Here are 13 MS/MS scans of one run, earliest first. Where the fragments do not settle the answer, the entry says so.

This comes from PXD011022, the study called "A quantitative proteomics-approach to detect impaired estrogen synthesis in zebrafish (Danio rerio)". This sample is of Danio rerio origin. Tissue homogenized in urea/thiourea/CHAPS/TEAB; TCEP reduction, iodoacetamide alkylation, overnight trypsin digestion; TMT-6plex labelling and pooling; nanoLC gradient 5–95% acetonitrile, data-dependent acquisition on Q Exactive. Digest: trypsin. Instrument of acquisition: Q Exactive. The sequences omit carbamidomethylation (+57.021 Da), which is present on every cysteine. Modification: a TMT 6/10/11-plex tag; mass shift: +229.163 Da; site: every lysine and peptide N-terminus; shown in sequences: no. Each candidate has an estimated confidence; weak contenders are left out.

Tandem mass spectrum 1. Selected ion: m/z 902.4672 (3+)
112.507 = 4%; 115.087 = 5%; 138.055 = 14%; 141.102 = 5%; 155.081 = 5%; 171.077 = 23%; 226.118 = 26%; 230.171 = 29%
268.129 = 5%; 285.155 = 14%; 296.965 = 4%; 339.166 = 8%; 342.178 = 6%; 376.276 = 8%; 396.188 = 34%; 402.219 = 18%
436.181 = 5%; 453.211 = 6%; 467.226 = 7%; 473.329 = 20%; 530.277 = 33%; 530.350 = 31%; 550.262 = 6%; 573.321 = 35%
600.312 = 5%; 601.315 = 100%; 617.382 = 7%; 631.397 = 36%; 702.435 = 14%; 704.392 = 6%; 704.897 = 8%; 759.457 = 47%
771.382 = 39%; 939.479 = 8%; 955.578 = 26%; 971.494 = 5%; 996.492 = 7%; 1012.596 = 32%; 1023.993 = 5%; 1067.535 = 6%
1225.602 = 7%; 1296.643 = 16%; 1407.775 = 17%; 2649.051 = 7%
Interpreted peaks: 376.276 = y1+ +K, 473.329 = y2+ +P, 530.350 = y3+ +G, 631.397 = y4+ +T, 702.435 = y5+ +A, 759.457 = y6+ +G, 402.219 = b2+ +GD, 530.277 = b4+ +AG, 601.315 = b5+ +A, 771.382 = b7+ +P[Oxidation]G, 939.479 = b9+ +PA, 996.492 = b10+ +G, 573.321 = a5+, 155.081 = internal-GP, 171.077 = internal-P[Oxidation]G, 226.118 = internal-GPA, 268.129 = internal-P[Oxidation]GP, 339.166 = internal-AP[Oxidation]GP, 396.188 = internal-P[Oxidation]QGP, 467.226 = internal-P[Oxidation]QGPA, 230.171 = intact tag
Top hit: GDAGAP[Oxidation]GPAGP[Oxidation]VGASGP[Oxidation]QGPAGATGPK
Match confidence: 0.15
Next best: GDAGAP[Oxidation]GPAGP[Oxidation]VGASGPQGP[Oxidation]AGATGPK - 0.15; GDAGAP[Oxidation]GPAGPVGASGP[Oxidation]QGP[Oxidation]AGATGPK - 0.10
Same sequence; the site is what is uncertain.

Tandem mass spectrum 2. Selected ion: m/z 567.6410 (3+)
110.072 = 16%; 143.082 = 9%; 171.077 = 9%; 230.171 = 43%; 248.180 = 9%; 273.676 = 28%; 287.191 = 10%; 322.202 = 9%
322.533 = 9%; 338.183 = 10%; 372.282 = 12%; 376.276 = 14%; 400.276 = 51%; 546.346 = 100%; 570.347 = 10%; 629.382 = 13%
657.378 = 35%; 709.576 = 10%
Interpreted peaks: 376.276 = y1+ +K, 546.346 = y3+ +P[Oxidation]G, 273.676 = y3++, 322.202 = y4++ +P, 287.191 = b1+ +G, 400.276 = b2+ +L, 570.347 = b4+ +P[Oxidation]G, 657.378 = b5+ +S, 372.282 = a2+, 629.382 = a5+, 143.082 = internal-P[Oxidation]G-CO, 171.077 = internal-P[Oxidation]G, 230.171 = intact tag
Top hit: GLP[Oxidation]GSP[Oxidation]GSSGPP[Oxidation]GK
Match confidence: 0.70

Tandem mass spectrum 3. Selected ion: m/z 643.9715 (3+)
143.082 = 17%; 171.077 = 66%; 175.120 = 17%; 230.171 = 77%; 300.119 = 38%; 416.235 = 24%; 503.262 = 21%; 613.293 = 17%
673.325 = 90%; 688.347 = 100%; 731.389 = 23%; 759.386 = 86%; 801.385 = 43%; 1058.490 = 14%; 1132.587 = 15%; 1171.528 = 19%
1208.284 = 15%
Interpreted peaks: 175.120 = y1+ +R, 673.325 = y7+, 801.385 = y9+ +GA, 1171.528 = y13+, 503.262 = b3+ +SGE, 688.347 = b5+ +QG, 759.386 = b6+ +A, 1058.490 = b9+ +P[Oxidation]GE, 731.389 = a6+, 143.082 = internal-P[Oxidation]G-CO, 171.077 = internal-P[Oxidation]G, 300.119 = internal-P[Oxidation]GE, 230.171 = intact tag
Top hit: SGEQGAP[Oxidation]GEAGAP[Oxidation]GPSGSR
Match confidence: 0.30
Next best: SGEQGAP[Oxidation]GEAGAPGP[Oxidation]SGSR - 0.10
Same sequence; the site is what is uncertain.

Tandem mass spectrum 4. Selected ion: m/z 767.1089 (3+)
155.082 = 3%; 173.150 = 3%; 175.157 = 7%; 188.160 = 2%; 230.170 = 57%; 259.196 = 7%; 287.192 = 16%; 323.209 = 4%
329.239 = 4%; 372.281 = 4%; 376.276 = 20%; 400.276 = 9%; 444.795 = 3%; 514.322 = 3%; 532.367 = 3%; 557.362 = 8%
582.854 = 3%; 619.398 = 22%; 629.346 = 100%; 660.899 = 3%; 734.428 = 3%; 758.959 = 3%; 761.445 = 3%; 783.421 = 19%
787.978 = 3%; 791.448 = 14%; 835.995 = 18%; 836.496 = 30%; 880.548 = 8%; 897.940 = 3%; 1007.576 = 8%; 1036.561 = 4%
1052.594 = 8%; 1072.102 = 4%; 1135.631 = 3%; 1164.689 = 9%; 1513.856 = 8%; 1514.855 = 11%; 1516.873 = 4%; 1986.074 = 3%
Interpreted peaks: none
Top hit: no reliable match

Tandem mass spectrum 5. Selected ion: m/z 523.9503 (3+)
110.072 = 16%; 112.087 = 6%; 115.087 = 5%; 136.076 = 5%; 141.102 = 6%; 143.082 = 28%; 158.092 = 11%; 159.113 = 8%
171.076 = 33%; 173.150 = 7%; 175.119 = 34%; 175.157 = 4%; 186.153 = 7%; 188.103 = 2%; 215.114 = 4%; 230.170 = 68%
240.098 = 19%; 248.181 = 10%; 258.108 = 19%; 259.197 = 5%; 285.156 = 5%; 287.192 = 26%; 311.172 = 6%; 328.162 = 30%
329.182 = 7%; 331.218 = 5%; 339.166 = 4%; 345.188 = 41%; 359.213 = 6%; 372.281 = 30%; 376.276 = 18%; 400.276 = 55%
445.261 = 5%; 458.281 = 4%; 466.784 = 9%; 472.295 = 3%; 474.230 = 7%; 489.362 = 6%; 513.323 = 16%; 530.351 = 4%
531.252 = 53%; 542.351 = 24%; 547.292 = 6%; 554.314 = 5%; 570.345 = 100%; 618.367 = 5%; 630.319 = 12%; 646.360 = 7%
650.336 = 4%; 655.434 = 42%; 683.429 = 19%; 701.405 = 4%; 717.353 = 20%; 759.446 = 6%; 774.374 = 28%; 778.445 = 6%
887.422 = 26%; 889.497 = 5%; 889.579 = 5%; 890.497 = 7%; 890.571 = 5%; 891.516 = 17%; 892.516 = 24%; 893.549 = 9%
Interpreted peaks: 175.119 = y1+ +R, 345.188 = y3+ +P[Oxidation]G, 474.230 = y4+ +E, 531.252 = y5+ +G, 630.319 = y6+ +V, 717.353 = y7+ +S, 774.374 = y8+ +G, 887.422 = y9+ +P[Oxidation], 287.192 = b1+ +G, 400.276 = b2+ +L, 513.323 = b3+ +P[Oxidation], 570.345 = b4+ +G, 683.429 = b5+ +I, 158.092 = y1-NH3+, 215.114 = y2-NH3+, 328.162 = y3-NH3+, 259.197 = a1+, 372.281 = a2+, 542.351 = a4+, 655.434 = a5+, 143.082 = internal-P[Oxidation]G-CO, 171.076 = internal-P[Oxidation]G, 240.098 = internal-P[Oxidation]GS-H2O, 258.108 = internal-P[Oxidation]GS, 112.087 = imm(R-NH3), 230.170 = intact tag
Top hit: GLP[Oxidation]GIP[Oxidation]GSVGEP[Oxidation]GR
Match confidence: 0.75

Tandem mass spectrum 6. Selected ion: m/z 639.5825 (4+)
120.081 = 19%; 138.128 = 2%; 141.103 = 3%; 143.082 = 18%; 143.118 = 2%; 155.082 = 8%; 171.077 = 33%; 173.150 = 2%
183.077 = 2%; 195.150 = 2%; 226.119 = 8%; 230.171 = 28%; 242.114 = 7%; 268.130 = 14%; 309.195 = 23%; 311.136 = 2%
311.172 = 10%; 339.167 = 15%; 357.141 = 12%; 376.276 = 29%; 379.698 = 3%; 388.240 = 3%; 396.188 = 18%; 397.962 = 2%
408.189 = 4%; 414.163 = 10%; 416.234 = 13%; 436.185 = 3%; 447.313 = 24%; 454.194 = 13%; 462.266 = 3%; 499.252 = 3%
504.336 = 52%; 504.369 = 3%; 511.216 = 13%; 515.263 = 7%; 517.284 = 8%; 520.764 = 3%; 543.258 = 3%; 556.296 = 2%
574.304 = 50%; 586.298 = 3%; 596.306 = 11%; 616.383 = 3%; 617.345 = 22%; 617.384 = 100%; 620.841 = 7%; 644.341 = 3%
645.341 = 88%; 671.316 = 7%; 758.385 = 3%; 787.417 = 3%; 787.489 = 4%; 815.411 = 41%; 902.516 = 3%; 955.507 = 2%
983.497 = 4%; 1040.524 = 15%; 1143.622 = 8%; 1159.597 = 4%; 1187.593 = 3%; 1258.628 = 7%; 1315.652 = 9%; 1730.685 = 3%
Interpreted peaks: 376.276 = y1+ +K, 447.313 = y2+ +A, 504.336 = y3+ +G, 617.384 = y4+ +P[Oxidation], 309.195 = y4++, 787.489 = y6+ +GL, 902.516 = y7+ +D, 1143.622 = y10+ +P[Oxidation]GA, 620.841 = y11++ +P, 416.234 = b2+ +GE, 517.284 = b3+ +T, 574.304 = b4+ +G, 645.341 = b5+ +A, 758.385 = b6+ +P[Oxidation], 815.411 = b7+ +G, 983.497 = b9+ +PA, 1040.524 = b10+ +G, 1187.593 = b11+ +F, 1258.628 = b12+ +A, 1315.652 = b13+ +G, 556.296 = b4-H2O+, 388.240 = a2+, 617.345 = a5+, 787.417 = a7+, 955.507 = a9+, 1159.597 = a11+, 143.082 = internal-P[Oxidation]G-CO, 155.082 = internal-GP, 171.077 = internal-P[Oxidation]G, 226.119 = internal-GPA, 242.114 = internal-GAP[Oxidation], 268.130 = internal-P[Oxidation]GP, 339.167 = internal-AP[Oxidation]GP, 357.141 = internal-P[Oxidation]GAD, 396.188 = internal-P[Oxidation]GPAG, 414.163 = internal-P[Oxidation]GADG, 454.194 = internal-PP[Oxidation]GAD, 511.216 = internal-PP[Oxidation]GADG, 543.258 = internal-P[Oxidation]GPAGF, 120.081 = imm(F), 230.171 = intact tag
Top hit: GETGAP[Oxidation]GPAGFAGPP[Oxidation]GADGLP[Oxidation]GAK
Match confidence: 0.75

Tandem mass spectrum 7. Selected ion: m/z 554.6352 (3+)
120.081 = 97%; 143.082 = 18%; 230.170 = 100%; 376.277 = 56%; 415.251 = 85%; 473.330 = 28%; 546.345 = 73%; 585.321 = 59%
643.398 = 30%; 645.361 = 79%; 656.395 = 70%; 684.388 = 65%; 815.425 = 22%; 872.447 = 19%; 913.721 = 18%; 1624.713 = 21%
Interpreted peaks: 376.277 = y1+ +K, 473.330 = y2+ +P, 643.398 = y4+ +P[Oxidation]G, 415.251 = b2+ +GQ, 585.321 = b4+ +P[Oxidation]G, 684.388 = b5+ +V, 815.425 = b6+ +M, 872.447 = b7+ +G, 656.395 = a5+, 120.081 = imm(F), 230.170 = intact tag
Top hit: GQP[Oxidation]GVMGFP[Oxidation]GPK
Match confidence: 0.40

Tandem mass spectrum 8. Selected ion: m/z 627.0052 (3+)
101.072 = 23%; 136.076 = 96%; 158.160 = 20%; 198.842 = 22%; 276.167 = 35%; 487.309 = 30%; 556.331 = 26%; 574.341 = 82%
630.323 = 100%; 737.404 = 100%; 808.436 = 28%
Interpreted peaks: 276.167 = y2+ +TR, 630.323 = y6+, 487.309 = b3+ +ASV, 574.341 = b4+ +S, 737.404 = b5+ +Y, 808.436 = b6+ +A, 556.331 = b4-H2O+, 101.072 = imm(Q), 136.076 = imm(Y)
Top hit: ASVSYAQSLLGAPETR
Match confidence: 0.90

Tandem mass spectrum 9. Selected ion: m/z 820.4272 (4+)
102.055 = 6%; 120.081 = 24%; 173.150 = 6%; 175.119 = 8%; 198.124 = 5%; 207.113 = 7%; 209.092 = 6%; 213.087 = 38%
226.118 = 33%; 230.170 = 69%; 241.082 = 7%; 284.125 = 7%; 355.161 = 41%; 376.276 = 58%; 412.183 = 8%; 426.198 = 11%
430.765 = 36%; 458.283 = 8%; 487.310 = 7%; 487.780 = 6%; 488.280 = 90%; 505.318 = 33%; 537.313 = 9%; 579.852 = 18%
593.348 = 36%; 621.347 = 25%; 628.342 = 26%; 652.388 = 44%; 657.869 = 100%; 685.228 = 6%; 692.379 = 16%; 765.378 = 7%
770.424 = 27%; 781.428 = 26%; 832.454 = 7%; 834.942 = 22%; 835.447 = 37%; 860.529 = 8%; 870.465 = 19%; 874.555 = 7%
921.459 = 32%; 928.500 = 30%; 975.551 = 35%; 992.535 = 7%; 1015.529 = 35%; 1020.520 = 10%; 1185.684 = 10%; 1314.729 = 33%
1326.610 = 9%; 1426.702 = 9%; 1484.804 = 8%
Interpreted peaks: 376.276 = y1+ +K, 505.318 = y2+ +E, 652.388 = y3+ +F, 781.428 = y4+ +E, 928.500 = y5+ +F, 1015.529 = y6+ +S, 1426.702 = y10+, 860.529 = b4+, 430.765 = b4++, 975.551 = b5+ +D, 488.280 = b5++, 1185.684 = b7+ +PI, 593.348 = b7++, 1314.729 = b8+ +E, 657.869 = b8++, 770.424 = b10++ +PQ, 834.942 = b11++ +Q[Deamidated], 870.465 = b12++ +A, 487.310 = y2-H2O+, 198.124 = internal-PQ-CO, 213.087 = internal-DP, 226.118 = internal-PQ, 284.125 = internal-PDA, 355.161 = internal-EPQ, 412.183 = internal-PDAQ, 426.198 = internal-PQQ[Deamidated]A, 102.055 = imm(E), 120.081 = imm(F), 230.170 = intact tag, 835.447 = b11++ isotope
Top hit: GTKDDPIEPQQ[Deamidated]AIPDAQSFEFEK
Match confidence: 0.85

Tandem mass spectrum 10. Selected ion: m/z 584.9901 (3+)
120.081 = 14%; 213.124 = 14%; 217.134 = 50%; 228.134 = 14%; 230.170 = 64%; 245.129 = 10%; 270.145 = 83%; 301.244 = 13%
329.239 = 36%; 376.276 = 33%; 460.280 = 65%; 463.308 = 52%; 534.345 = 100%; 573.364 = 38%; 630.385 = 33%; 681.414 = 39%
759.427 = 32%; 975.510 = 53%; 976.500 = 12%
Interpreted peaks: 376.276 = y1+ +K, 463.308 = y2+ +S, 534.345 = y3+ +A, 681.414 = y4+ +F, 329.239 = b1+ +V, 460.280 = b2+ +M, 573.364 = b3+ +L, 630.385 = b4+ +G, 759.427 = b5+ +E, 975.510 = b7+ +TD, 301.244 = a1+, 217.134 = internal-PF-CO, 245.129 = internal-PF, 120.081 = imm(F), 230.170 = intact tag
Top hit: VMLGETDPFASK
Match confidence: 0.99

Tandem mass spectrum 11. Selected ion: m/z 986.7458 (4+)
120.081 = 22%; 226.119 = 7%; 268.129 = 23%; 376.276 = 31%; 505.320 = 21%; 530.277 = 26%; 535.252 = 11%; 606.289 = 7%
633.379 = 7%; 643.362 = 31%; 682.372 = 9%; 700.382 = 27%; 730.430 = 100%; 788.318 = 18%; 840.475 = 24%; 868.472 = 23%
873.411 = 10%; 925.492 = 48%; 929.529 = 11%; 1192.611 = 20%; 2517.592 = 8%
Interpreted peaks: 376.276 = y1+ +K, 505.320 = y2+ +E, 633.379 = y3+ +Q, 730.430 = y4+ +P, 929.529 = y6+ +AQ, 530.277 = b3+ +NGE, 643.362 = b4+ +I, 700.382 = b5+ +G, 868.472 = b7+ +PA, 925.492 = b8+ +G, 1192.611 = b11+ +PP[Oxidation]G, 840.475 = y5-H2O+, 682.372 = b5-H2O+, 226.119 = internal-QP, 268.129 = internal-GPP[Oxidation], 120.081 = imm(F)
Top hit: NGEIGPAGPP[Oxidation]GP[Oxidation]P[Oxidation]GP[Oxidation]PGAPGPSGGGFDIGFIAQPQEK
Match confidence: 0.05
Next best: NGEIGPAGP[Oxidation]PGP[Oxidation]P[Oxidation]GPP[Oxidation]GAPGPSGGGFDIGFIAQPQEK - 0.05; NGEIGPAGP[Oxidation]PGPP[Oxidation]GP[Oxidation]P[Oxidation]GAPGPSGGGFDIGFIAQPQEK - 0.05; NGEIGPAGP[Oxidation]PGPP[Oxidation]GP[Oxidation]PGAP[Oxidation]GPSGGGFDIGFIAQPQEK - 0.05
Same sequence; the site is what is uncertain.

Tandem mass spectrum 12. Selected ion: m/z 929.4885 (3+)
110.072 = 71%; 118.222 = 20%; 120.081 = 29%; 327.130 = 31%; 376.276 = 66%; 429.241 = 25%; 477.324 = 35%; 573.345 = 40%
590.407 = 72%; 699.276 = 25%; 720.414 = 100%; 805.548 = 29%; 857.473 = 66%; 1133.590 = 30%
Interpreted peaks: 376.276 = y1+ +K, 477.324 = y2+ +T, 590.407 = y3+ +L, 573.345 = b3+ +TLE, 720.414 = b4+ +F, 857.473 = b5+ +H, 429.241 = b5++, 1133.590 = b7+ +FE, 327.130 = internal-PND, 110.072 = imm(H), 120.081 = imm(F)
Top hit: TLEFHFEPNDFFTQTILTK
Match confidence: 0.90

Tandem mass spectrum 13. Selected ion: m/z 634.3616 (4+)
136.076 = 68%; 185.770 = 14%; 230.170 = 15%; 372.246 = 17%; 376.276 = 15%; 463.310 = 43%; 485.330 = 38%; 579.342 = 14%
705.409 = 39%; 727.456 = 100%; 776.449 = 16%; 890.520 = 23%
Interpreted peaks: 376.276 = y1+ +K, 463.310 = y2+ +S, 705.409 = y5+ +GNA, 776.449 = y6+ +A, 372.246 = b2+ +AA, 485.330 = b3+ +I, 727.456 = b5+ +LE, 890.520 = b6+ +Y, 136.076 = imm(Y), 230.170 = intact tag
Top hit: AAILEYLTAEVLELAGNASK
Match confidence: 0.90